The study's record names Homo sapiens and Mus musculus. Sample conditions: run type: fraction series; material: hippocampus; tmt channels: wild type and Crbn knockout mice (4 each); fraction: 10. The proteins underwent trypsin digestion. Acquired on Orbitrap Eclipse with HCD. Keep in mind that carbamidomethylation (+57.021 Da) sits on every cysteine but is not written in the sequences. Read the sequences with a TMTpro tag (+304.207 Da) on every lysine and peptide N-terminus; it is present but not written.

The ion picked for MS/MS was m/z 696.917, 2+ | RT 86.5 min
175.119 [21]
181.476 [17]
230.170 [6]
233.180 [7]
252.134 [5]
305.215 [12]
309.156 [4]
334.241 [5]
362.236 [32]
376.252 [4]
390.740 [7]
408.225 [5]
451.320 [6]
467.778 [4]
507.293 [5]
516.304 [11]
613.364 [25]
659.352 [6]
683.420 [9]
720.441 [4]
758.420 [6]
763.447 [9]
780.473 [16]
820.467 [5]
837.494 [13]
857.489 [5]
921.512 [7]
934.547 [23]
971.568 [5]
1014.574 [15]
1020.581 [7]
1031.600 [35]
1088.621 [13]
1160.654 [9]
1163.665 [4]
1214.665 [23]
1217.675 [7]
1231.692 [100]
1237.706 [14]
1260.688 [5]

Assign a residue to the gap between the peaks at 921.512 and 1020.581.
Delta = 99.069; match: valine (V) (residue mass 99.068).

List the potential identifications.
#1 GPPGPPGGVVVR (very high)

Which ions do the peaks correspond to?
175.119 y1, 252.134 int(PPG), 305.215 cleaved tag, 309.156 int(GPPG), 334.241 a1, 362.236 b1, 390.740 y8^2, 408.225 int(PPGGV), 467.778 y10^2, 507.293 int(PPGGVV), 516.304 y11^2, 613.364 b4, 683.420 y7, 763.447 y8-NH3, 780.473 y8, 820.467 y9-NH3, 837.494 y9, 921.512 b8, 934.547 y10, 1014.574 y11-NH3, 1020.581 b9, 1031.600 y11

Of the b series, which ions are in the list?
b1, b4, b8 and b9.

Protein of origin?
Contactin-2 (CNTN2, Q02246, Homo sapiens), residues 606 to 617; number of other genes with the same peptide: 1.

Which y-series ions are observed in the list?
y1, y7, y8, y9, y10 and y11.

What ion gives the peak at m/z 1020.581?
The peak at m/z 1020.581 is assigned to b9, which represents the first 9 residues (GPPGPPGGV), charge 1+.